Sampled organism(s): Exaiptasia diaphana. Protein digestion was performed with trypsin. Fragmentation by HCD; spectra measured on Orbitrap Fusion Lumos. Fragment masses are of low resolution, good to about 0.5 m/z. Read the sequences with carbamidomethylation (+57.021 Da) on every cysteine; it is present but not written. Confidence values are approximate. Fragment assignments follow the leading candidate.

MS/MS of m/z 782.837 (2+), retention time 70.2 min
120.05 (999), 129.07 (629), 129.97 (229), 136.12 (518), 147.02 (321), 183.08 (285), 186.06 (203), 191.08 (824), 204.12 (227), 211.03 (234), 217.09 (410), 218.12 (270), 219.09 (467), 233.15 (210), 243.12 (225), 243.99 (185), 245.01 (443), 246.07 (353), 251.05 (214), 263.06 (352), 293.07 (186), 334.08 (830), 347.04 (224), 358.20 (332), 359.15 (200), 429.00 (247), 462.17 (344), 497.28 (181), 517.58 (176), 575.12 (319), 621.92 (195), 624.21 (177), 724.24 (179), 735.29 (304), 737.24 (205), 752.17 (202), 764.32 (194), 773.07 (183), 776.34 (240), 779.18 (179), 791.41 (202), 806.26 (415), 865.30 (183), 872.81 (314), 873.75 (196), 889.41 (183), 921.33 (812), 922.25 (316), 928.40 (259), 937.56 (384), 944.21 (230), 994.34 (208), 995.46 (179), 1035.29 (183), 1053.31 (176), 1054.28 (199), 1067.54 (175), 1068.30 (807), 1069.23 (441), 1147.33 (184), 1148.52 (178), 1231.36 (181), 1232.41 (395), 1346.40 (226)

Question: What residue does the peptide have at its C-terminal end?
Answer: It is lysine (K).

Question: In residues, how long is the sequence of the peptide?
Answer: Length: 13 residues.

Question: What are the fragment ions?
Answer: 147.02 -> y1 | 218.12 -> y2 | 347.04 -> y3 | 462.17 -> y4 | 575.12 -> y5 | 735.29 -> y6 | 806.26 -> y7 | 921.33 -> y8 | 1068.30 -> y9 | 1231.36 -> y10 | 1346.40 -> y11 | 219.09 -> b2 | 334.08 -> b3 | 497.28 -> b4 | 129.07 -> y1-H2O | 191.08 -> a2 | 120.05 -> imm F | 136.12 -> imm Y | 922.25 -> y8 13C | 1069.23 -> y9 13C

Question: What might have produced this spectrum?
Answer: AFDYFDACIDEAK
Chance of being right: 99%

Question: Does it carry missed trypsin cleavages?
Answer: Count: 0.